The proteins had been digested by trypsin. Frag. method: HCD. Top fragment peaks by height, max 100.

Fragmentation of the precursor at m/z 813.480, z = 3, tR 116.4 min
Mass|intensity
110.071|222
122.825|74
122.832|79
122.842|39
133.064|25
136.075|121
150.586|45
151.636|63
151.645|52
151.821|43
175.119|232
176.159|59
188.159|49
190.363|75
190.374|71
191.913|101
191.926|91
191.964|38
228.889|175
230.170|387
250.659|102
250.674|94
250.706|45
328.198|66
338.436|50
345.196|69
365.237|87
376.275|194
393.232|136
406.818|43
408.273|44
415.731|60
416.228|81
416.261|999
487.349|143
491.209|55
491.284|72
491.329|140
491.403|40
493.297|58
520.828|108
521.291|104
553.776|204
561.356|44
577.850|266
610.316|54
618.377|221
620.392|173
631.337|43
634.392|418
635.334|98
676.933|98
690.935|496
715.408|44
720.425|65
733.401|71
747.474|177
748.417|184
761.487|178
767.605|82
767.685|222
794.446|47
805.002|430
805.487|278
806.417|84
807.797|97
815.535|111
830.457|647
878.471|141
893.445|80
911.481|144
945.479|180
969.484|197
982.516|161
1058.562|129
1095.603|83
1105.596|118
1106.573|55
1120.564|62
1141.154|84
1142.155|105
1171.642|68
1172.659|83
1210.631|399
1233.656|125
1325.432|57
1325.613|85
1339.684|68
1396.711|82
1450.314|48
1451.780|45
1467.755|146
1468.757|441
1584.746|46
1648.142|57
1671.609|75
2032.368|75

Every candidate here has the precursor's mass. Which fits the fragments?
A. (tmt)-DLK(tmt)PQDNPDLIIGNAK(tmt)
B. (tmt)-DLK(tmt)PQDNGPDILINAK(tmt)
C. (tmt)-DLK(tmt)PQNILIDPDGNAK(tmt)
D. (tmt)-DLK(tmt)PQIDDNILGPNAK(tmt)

It's C: (tmt)-DLK(tmt)PQNILIDPDGNAK(tmt). The counts of b and y ions that match are 7 for A, 6 for B, 17 for C and 6 for D.

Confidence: very strong
Fragment matches: intact tag = 230.170, b1 = 345.196, y1 = 376.275, b3²⁺ = 408.273, y6²⁺ = 415.731, b5²⁺ = 520.828, y3 = 561.356, b6²⁺ = 577.850, y4 = 618.377, b7²⁺ = 634.392, b8²⁺ = 690.935, y5 = 733.401, b9²⁺ = 747.474, p-NH3³⁺ = 807.797, b3 = 815.535, y6 = 830.457, y7 = 945.479, y8 = 1058.562, y9 = 1171.642
Probably mixed in: (tmt)-YQNLYALDAGLR, charge 2, m/z 813.45; its peaks: y1 = 175.119, y4 = 416.261, b2 = 521.291, b3 = 635.334, y7 = 715.408, b4 = 748.417, y8 = 878.471, b5 = 911.481, b6 = 982.516, b7 = 1095.603, y10 = 1105.596, b8 = 1210.631, y11 = 1233.656, b11 = 1451.780